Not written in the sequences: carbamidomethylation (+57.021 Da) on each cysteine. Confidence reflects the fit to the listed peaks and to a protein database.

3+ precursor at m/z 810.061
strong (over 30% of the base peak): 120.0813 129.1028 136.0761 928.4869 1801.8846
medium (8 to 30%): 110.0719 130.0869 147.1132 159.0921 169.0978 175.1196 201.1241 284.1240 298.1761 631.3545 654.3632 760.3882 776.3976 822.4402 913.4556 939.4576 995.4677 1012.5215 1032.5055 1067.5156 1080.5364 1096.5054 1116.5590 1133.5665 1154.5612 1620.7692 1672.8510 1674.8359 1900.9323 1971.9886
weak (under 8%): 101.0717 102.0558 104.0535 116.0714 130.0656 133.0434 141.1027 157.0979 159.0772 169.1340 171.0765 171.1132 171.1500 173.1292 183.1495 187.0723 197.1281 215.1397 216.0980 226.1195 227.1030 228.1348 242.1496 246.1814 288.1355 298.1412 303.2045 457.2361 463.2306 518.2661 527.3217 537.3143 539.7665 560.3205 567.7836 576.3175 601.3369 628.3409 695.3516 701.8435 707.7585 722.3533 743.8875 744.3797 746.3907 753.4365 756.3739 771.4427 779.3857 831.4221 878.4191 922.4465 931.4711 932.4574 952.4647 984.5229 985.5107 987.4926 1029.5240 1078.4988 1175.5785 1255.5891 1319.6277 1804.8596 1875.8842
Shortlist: {"VKELMVAPEGMFTGQSM[+15.9949]LCGVK": "probable, 90%"}
Elemental formula: C104H174N26O32S4; Theoretical neutral mass: 2427.1670 Da; Matched intensity: 23%; Backbone bonds with an ion: 9 of 21; Organism: Trypanosoma brucei; Observed mass: 2427.161 Da
Assigned peaks: Q immonium 101.0717; E immonium 102.0558; M immonium 104.0535; F immonium 120.0813; y1-H2O 129.1028; y1-NH3 130.0869; C(cam) immonium 133.0434; y1 147.1132; y2 246.1814; y3 303.2045; y4 463.2306; y5 576.3175; b5 601.3369; y7-CH4SO 746.3907; b7-H2O 753.4365; b7 771.4427; y9-CH4SO 931.4711; y9 995.4677; y10-H2O 1078.4988; y10 1096.5054

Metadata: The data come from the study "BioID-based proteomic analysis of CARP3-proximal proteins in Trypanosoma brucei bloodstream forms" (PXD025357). Origin (species): Trypanosoma brucei. Conditions of this sample: material: cells; time: bloodstream form. Cleavage enzyme: trypsin. Recorded on Q Exactive. The software merged each recognised isotope cluster into one peak at charge 1.